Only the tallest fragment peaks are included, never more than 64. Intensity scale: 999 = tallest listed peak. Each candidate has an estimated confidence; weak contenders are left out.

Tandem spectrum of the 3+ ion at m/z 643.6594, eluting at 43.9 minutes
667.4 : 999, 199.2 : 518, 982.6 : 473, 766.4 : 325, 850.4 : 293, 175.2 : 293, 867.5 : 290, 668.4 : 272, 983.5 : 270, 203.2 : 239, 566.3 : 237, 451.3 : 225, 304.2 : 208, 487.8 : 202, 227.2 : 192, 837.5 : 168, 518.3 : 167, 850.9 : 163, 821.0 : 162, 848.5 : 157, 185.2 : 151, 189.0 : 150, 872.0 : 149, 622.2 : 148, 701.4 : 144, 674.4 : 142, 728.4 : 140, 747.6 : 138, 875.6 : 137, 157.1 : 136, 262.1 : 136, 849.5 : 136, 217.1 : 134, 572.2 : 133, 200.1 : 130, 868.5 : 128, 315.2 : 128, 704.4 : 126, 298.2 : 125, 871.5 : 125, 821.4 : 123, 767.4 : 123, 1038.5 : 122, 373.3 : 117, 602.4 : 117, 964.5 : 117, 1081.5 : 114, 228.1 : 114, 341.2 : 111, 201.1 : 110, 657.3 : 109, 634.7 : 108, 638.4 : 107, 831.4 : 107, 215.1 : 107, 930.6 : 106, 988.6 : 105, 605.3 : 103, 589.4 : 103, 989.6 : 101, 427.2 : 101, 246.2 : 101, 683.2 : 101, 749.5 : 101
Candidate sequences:
1. LINSGSEFVDTVTDLYR | secure, 99%
Chemical formula: C85H133N21O30 | Bond coverage: 11 of 16 | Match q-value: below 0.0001 | From protein: OBG-type G domain-containing protein (Nmar_0980, A9A3E4) | Residues: 160-176 | Species: Nitrosopumilus maritimus | Measured neutral mass: 1927.956 Da
Ions assigned: 157.1 y1-H2O; 175.2 y1; 199.2 a2; 227.2 b2; 341.2 b3; 451.3 y3; 566.3 y4; 667.4 y5; 668.4 y5 isotope; 701.4 b7; 766.4 y6; 767.4 y6 isotope; 848.5 b8; 867.5 y7; 868.5 y7 isotope; 982.6 y8; 983.5 y8 isotope; 1081.5 y9

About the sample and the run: Taxonomy: Nitrosopumilus maritimus SCM1. Recorded for this sample: strain: SCM1; material: whole cells; medium: trace metal clean medium with 1 mM ammonia. Proteins were proteolysed with trypsin. Measured on Orbitrap Fusion. Fragment tolerance: 0.5 m/z.